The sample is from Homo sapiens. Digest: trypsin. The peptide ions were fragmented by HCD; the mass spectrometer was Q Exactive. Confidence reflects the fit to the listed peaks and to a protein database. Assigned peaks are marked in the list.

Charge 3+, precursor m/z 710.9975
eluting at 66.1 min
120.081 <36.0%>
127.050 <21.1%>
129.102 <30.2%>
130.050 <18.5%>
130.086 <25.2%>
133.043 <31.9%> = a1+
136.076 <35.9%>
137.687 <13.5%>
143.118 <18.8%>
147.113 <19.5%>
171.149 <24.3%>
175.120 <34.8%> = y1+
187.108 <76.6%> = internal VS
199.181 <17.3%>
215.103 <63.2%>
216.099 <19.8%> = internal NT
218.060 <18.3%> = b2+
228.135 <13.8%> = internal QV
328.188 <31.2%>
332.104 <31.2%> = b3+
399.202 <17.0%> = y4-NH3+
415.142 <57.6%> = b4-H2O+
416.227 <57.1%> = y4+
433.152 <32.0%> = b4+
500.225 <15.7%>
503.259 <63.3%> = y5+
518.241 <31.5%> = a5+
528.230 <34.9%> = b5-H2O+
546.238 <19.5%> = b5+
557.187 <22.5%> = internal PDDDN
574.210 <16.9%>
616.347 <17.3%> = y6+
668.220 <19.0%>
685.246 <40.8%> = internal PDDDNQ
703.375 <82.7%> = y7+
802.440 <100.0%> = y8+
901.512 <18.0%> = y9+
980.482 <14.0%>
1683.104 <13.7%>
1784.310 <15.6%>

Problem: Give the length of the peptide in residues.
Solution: 20 residues.

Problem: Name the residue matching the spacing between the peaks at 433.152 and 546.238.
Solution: Spacing 113.086 -> leucine or isoleucine (L/I), residue mass 113.084.

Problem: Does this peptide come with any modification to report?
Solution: Yes, the peptide carries carbamidomethylation on C1.

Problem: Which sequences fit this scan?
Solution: C(cam)GNTIPDDDNQVVSLSPGSR (confidence 99%)

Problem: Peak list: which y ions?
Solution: y1, y4, y5, y6, y7, y8 and y9.

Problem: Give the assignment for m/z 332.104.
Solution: That peak, m/z 332.104, is b3+: the first 3 residues (CGN), charge 1+.